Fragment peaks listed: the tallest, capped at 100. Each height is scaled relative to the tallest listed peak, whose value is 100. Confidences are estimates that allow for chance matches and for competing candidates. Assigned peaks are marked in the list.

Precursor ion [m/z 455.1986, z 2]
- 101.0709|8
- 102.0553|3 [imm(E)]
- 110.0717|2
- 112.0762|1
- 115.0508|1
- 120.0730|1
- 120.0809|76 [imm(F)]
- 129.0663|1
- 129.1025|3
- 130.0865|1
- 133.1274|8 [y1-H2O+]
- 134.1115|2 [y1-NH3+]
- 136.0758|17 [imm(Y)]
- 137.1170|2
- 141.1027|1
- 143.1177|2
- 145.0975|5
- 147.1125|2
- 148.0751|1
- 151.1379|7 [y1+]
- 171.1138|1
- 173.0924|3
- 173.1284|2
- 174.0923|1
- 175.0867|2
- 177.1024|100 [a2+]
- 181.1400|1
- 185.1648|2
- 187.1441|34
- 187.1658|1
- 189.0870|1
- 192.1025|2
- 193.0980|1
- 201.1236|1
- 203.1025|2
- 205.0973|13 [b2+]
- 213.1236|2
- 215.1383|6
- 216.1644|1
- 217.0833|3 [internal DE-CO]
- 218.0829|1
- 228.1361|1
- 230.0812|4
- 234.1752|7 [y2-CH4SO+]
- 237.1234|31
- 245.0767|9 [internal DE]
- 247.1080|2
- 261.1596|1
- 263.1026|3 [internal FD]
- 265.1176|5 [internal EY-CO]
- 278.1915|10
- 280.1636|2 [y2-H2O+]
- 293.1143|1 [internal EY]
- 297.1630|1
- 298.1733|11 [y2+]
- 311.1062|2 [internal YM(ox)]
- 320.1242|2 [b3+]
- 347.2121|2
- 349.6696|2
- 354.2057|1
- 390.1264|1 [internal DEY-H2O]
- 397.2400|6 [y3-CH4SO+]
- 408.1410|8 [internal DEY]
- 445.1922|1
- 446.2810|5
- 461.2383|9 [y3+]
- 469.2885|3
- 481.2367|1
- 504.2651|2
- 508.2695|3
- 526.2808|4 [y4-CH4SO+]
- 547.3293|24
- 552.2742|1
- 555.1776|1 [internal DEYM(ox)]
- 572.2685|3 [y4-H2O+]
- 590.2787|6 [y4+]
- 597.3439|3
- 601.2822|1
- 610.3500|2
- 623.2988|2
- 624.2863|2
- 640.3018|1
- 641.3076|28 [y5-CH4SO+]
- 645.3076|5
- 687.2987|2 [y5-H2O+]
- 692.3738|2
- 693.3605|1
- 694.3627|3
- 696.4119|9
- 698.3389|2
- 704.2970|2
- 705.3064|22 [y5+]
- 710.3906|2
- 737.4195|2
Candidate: GFDEYM(ox)K(+4) - 90%
Elemental formula: C40H52[2H]4N8O14S
Explained intensity: 61%
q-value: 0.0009
Neutral mass: 908.383 Da
Order taken from the database: G1-F2

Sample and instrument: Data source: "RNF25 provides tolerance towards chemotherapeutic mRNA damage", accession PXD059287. The sample originates from Homo sapiens. Sample conditions: strain: HAP1; material: cells; dose: 5 µM; time: 4 hours; extract: diGly (ubiquitin remnant) peptide enrichment. Proteolytic enzyme: trypsin. The measurements used Q Exactive Plus as the mass spectrometer and HCD for fragmentation.